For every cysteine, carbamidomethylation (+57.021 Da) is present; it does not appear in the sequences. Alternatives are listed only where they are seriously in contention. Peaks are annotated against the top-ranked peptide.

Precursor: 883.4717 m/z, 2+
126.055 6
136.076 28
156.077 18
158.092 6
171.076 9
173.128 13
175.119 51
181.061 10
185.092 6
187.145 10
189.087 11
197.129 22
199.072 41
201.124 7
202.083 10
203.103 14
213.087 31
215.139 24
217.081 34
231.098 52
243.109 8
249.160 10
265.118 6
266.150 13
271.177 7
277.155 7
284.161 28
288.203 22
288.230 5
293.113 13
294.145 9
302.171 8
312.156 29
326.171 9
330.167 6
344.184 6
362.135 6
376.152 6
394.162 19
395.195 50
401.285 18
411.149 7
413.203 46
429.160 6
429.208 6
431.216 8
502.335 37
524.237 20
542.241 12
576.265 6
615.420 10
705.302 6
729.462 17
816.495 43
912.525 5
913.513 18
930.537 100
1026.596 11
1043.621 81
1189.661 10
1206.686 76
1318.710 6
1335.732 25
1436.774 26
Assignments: none made
Best candidate: unknown
Measured neutral mass: 1764.929 Da

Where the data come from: Proteins were cut into peptides with trypsin. Data were collected with HCD fragmentation on Q Exactive.